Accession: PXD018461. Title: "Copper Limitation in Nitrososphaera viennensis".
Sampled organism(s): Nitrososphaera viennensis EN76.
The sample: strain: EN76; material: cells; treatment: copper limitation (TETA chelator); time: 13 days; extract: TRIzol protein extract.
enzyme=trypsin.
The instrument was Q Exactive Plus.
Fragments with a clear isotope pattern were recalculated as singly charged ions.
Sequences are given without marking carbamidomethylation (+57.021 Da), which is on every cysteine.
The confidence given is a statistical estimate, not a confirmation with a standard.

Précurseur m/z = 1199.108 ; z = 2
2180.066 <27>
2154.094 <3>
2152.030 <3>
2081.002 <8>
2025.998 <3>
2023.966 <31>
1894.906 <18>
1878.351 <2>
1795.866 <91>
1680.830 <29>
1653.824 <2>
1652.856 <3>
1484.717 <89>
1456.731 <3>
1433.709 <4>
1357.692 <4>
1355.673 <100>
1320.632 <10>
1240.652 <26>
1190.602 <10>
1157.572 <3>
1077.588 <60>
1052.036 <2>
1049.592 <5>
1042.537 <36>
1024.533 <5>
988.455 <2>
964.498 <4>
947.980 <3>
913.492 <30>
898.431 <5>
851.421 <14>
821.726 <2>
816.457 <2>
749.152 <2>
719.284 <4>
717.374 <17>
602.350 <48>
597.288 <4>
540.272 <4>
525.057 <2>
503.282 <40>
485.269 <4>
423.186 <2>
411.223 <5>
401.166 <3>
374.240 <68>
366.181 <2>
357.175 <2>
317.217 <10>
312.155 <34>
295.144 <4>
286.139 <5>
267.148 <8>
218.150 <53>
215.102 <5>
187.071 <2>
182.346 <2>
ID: FFAQSNRLIYDEPVDVEGVAK, probability 99%
Modified residues: none; Chemical formula: C109H165N27O34; Monoisotopic mass: 2396.2012 Da; Backbone bonds with an ion: 15 of 20; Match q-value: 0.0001; From protein: Proteasome subunit alpha (psmA1, A0A060HMB0); Order not shown by the fragments: Q4-R7, A20-K21
What each peak is:
2180.066 <27> b19
2154.094 <3> unassigned
2152.030 <3> unassigned
2081.002 <8> b18
2025.998 <3> unassigned
2023.966 <31> b17
1894.906 <18> b16
1878.351 <2> unassigned
1795.866 <91> b15
1680.830 <29> b14
1653.824 <2> unassigned
1652.856 <3> unassigned
1484.717 <89> b12
1456.731 <3> unassigned
1433.709 <4> y13
1357.692 <4> unassigned
1355.673 <100> b11
1320.632 <10> y12
1240.652 <26> b10
1190.602 <10> prec-NH3 2+
1157.572 <3> y11
1077.588 <60> b9
1052.036 <2> y19 2+
1049.592 <5> a9
1042.537 <36> y10
1024.533 <5> y10-H2O
988.455 <2> unassigned
964.498 <4> b8
947.980 <3> b16 2+
913.492 <30> y9
898.431 <5> b15 2+
851.421 <14> b7
821.726 <2> unassigned
816.457 <2> y8
749.152 <2> unassigned
719.284 <4> unassigned
717.374 <17> y7
602.350 <48> y6
597.288 <4> internal PVDVEG
540.272 <4> unassigned
525.057 <2> unassigned
503.282 <40> y5
485.269 <4> y5-H2O
423.186 <2> unassigned
411.223 <5> internal PVDV
401.166 <3> internal DVEG
374.240 <68> y4
366.181 <2> b3
357.175 <2> internal EGVA
317.217 <10> y3
312.155 <34> internal PVD
295.144 <4> b2
286.139 <5> internal VEG
267.148 <8> a2
218.150 <53> y2
215.102 <5> internal VD
187.071 <2> internal EG
182.346 <2> unassigned